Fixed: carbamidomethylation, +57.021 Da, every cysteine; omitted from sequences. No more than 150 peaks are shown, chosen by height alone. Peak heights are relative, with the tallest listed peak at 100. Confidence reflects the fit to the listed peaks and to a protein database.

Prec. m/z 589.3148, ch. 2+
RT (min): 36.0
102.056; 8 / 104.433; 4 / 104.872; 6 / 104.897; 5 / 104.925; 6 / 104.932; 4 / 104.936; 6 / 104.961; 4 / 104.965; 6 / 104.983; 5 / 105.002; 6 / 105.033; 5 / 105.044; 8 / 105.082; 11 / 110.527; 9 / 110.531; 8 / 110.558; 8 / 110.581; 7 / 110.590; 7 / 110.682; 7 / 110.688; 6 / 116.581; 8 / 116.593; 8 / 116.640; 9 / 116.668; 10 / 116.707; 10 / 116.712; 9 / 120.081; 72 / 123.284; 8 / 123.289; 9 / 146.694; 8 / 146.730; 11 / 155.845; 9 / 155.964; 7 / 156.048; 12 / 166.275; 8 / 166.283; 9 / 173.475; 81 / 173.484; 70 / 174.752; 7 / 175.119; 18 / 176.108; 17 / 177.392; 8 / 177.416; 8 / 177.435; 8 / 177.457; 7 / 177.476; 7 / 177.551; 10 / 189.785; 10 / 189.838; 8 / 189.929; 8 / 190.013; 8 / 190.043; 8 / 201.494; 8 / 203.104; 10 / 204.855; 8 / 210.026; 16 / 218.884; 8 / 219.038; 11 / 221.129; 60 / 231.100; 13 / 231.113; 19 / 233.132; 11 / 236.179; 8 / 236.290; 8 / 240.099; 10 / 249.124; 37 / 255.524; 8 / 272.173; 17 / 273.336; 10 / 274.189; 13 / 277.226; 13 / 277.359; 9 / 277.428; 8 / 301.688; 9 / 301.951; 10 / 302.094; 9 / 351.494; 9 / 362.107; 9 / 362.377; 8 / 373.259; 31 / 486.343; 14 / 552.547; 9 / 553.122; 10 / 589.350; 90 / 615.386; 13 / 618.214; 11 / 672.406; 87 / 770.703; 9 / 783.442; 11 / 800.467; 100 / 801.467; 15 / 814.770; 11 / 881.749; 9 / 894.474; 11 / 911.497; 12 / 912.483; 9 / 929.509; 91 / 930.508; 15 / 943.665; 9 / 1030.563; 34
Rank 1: FTEQGEIVVR
Match confidence: high, 99%
Modified residues: none
Elemental formula: C52H84N14O17
Precursor mass error: +1.0 ppm
Protein: histidine kinase (DVU_3062, Q726P4)
Species: Nitratidesulfovibrio vulgaris
Neutral mass: 1176.615 Da
Annotation: 102.06 imm. E; 120.08 imm. F; 175.12 y1; 203.10 int TE-CO; 221.13 a2; 231.10 int TE; 231.11 b2-H2O; 249.12 b2; 274.19 y2; 373.26 y3; 486.34 y4; 615.39 y5; 672.41 y6; 783.44 y7-NH3; 800.47 y7; 801.47 y7 M+1; 911.50 y8-H2O; 912.48 y8-NH3; 929.51 y8; 930.51 y8 M+1; 1030.56 y9

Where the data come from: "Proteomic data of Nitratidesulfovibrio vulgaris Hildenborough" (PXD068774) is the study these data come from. The sample analysed here came from Nitratidesulfovibrio vulgaris str. Hildenborough. Recorded for this sample: strain: Hildenborough DSM 644; material: whole cell pellet; treatment: no sulfamethoxazole; dose: 0 µM; medium: hydrogen, acetate, sulfate; time: day 31, late stationary phase; extract: tryptic digest of crude extract. Proteolytic enzyme: trypsin. Run on Orbitrap Fusion, fragmented with HCD.